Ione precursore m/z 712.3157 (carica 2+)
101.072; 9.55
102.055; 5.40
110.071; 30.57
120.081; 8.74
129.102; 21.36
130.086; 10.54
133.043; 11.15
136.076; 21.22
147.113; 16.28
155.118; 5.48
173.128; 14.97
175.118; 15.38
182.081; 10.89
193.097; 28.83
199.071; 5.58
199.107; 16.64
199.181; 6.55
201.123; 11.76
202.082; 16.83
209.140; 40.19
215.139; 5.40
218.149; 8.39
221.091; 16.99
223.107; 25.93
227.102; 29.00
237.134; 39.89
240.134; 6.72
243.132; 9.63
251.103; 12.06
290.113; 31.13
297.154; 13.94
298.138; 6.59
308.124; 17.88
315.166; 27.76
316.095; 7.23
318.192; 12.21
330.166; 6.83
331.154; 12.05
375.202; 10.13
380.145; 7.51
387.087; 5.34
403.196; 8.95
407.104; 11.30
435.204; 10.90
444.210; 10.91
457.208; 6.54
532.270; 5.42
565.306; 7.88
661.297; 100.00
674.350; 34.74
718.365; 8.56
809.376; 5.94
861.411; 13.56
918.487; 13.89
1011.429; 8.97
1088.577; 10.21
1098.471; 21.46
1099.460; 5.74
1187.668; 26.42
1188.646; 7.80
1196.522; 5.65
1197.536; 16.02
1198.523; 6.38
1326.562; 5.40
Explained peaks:
- Q immonium, 101.072
- E immonium, 102.055
- Y immonium, 136.076
- y1, 175.118
- a2, 199.107
- b2, 227.102
- y4, 565.306
- y6, 809.376
- y8, 1011.429
- y9, 1098.471
- y10, 1197.536
- y11, 1326.562
Likeliest peptide: PEVSSDEDVQYR
Estimated confidence: very likely, 90%
Precursor mass error: -6.6 ppm; Cleavages seen: 7 of 11; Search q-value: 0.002; Protein: Trifunctional enzyme subunit alpha, mitochondrial (Hadha, Q8BMS1); Protein positions: 665-676; Taxon: Mus musculus; Measured neutral mass: 1422.617 Da; Residues the ladder does not order: S5-D6, E7-D8, V9-Y11

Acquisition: Sample species: Mus musculus. Recorded for this sample: genotype: wild type. The protein sample was treated with trypsin for digestion. Data were collected with HCD fragmentation on Q Exactive Plus.